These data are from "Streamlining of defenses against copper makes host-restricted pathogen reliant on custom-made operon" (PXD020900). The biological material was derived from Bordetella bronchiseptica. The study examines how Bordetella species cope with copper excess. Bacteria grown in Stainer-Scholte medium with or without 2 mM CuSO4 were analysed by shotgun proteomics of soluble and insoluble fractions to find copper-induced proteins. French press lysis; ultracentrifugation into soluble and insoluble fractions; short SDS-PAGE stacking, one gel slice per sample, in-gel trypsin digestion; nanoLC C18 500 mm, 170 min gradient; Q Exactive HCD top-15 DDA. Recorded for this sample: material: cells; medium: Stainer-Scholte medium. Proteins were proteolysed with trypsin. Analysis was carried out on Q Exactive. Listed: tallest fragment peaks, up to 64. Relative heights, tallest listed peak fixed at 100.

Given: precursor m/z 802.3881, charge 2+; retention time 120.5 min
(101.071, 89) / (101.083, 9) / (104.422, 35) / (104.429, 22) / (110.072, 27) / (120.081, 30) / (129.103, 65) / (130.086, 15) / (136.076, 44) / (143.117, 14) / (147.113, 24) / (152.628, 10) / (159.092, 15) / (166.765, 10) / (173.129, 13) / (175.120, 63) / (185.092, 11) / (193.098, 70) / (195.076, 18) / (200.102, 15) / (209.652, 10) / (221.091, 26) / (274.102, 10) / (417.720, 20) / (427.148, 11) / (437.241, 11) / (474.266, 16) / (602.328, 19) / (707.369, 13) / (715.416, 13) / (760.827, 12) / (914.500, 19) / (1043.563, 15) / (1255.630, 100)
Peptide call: GYQPDEAQLQAVER (confidence 0.99)
Mods: none; Elemental formula: C68H106N20O25; Mass error: -1.3 ppm; Explained intensity: 55%; Bond coverage: 8 of 13; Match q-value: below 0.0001; Precursor neutral mass: 1602.762 Da
Annotated peaks:
(101.071, 89) <imm(Q)> / (101.083, 9) <none> / (104.422, 35) <none> / (104.429, 22) <none> / (110.072, 27) <none> / (120.081, 30) <none> / (129.103, 65) <none> / (130.086, 15) <none> / (136.076, 44) <imm(Y)> / (143.117, 14) <none> / (147.113, 24) <none> / (152.628, 10) <none> / (159.092, 15) <none> / (166.765, 10) <none> / (173.129, 13) <none> / (175.120, 63) <y1> / (185.092, 11) <none> / (193.098, 70) <a2> / (195.076, 18) <none> / (200.102, 15) <internal AQ> / (209.652, 10) <none> / (221.091, 26) <b2> / (274.102, 10) <none> / (417.720, 20) <none> / (427.148, 11) <none> / (437.241, 11) <none> / (474.266, 16) <y4> / (602.328, 19) <y5> / (707.369, 13) <none> / (715.416, 13) <y6> / (760.827, 12) <none> / (914.500, 19) <y8> / (1043.563, 15) <y9> / (1255.630, 100) <y11>